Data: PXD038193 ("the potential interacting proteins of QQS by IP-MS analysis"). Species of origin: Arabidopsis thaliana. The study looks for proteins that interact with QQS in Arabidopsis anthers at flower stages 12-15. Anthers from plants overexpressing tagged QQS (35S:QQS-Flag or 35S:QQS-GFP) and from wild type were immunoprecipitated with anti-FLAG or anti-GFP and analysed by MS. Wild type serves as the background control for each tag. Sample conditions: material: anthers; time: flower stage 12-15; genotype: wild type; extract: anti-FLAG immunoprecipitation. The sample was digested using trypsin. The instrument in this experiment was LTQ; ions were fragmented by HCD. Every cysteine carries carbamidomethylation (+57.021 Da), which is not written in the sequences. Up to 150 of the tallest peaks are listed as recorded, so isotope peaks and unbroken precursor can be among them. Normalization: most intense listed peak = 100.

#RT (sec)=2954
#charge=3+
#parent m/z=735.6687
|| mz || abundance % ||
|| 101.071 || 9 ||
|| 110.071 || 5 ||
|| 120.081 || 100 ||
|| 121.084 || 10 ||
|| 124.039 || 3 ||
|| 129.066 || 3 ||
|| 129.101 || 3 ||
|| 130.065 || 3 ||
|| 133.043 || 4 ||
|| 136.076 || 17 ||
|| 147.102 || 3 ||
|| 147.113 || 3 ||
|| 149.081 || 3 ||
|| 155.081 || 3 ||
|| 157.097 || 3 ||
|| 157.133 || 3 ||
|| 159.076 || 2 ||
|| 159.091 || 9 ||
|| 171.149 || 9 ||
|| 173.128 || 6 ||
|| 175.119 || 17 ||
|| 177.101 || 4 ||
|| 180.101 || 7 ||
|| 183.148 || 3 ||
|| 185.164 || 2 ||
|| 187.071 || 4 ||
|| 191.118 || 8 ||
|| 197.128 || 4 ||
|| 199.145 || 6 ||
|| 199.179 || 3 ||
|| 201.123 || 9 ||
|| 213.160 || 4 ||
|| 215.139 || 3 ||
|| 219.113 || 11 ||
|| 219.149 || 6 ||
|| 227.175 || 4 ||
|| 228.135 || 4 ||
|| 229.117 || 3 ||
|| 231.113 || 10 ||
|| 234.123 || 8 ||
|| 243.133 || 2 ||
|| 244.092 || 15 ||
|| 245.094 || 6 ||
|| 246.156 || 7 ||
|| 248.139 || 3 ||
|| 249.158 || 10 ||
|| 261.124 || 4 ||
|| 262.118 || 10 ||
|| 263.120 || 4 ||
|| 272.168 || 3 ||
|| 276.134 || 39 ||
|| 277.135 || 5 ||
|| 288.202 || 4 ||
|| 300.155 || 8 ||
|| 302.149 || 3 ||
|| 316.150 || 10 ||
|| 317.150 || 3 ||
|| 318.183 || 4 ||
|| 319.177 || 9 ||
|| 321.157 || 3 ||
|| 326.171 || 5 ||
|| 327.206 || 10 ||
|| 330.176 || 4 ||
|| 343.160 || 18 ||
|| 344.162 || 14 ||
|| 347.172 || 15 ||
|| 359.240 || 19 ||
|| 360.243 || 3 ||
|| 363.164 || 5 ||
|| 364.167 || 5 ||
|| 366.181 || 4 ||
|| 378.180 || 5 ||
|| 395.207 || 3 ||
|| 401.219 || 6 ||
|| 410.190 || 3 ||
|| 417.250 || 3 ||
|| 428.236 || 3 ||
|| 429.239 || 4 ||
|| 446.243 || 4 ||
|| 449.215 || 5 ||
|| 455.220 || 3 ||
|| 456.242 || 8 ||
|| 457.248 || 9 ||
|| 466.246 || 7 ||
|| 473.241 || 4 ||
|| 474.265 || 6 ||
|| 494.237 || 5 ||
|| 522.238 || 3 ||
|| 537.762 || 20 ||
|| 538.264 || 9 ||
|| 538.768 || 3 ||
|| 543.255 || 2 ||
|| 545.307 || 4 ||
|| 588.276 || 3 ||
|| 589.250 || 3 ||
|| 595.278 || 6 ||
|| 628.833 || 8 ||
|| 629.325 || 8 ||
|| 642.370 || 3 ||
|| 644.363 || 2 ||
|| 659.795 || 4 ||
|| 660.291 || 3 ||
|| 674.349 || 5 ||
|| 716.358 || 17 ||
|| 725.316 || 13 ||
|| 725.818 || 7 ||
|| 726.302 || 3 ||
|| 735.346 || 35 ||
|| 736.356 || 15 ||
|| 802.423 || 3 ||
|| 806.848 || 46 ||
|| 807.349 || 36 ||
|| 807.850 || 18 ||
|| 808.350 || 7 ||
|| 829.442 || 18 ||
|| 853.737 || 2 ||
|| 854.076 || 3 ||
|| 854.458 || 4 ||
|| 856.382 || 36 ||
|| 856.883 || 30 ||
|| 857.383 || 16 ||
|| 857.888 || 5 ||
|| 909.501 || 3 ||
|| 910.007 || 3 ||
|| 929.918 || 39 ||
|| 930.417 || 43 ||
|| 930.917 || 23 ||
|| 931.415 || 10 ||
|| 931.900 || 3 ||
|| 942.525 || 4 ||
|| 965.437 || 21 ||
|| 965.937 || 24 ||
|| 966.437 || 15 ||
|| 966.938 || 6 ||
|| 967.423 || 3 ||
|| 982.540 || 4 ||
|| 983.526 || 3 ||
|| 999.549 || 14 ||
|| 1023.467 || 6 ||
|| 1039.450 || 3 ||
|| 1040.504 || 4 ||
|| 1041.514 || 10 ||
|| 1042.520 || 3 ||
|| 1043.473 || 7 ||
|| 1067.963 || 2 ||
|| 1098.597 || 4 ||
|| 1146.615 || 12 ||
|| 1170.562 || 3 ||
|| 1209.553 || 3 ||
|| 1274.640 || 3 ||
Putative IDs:
- AGFAFVYMEDERDAEDAIR 99%
PTMs: none
Elemental formula: C96H141N25O33S
Precursor mass error: -0.1 ppm
Cleavages seen: 15 of 18
Order not fixed by the main ion series: A1-G2, R12-D13, A14-E15
Labelled peaks: 175.12 (y1), 288.20 (y2), 359.24 (y3), 474.27 (y4), 674.35 (y6), 473.24 (y8^2), 537.76 (y9^2), 595.28 (y10^2), 659.80 (y11^2), 725.32 (y12^2), 806.85 (y13^2), 856.38 (y14^2), 929.92 (y15^2), 965.44 (y16^2), 129.07 (b2), 276.13 (b3), 347.17 (b4), 494.24 (b5), 101.07 (a2), 248.14 (a3), 319.18 (a4), 466.25 (a5), 159.08 (internal-DA-CO), 187.07 (internal-DA), 191.12 (internal-FA-CO), 219.11 (internal-FA), 300.16 (internal-DAI), 318.18 (internal-AFV), 366.18 (internal-FAF), 120.08 (imm F), 136.08 (imm Y), 121.08 (imm F 13C), 277.14 (b3 13C), 360.24 (y3 13C), 538.26 (y9^2 13C), 538.77 (y9^2 13C2), 660.29 (y11^2 13C), 725.82 (y12^2 13C), 807.35 (y13^2 13C), 807.85 (y13^2 13C2), 808.35 (y13^2 13C3), 856.88 (y14^2 13C), 857.38 (y14^2 13C2), 857.89 (y14^2 13C3), 930.42 (y15^2 13C), 930.92 (y15^2 13C2), 931.42 (y15^2 13C3), 965.94 (y16^2 13C), 966.44 (y16^2 13C2), 966.94 (y16^2 13C3)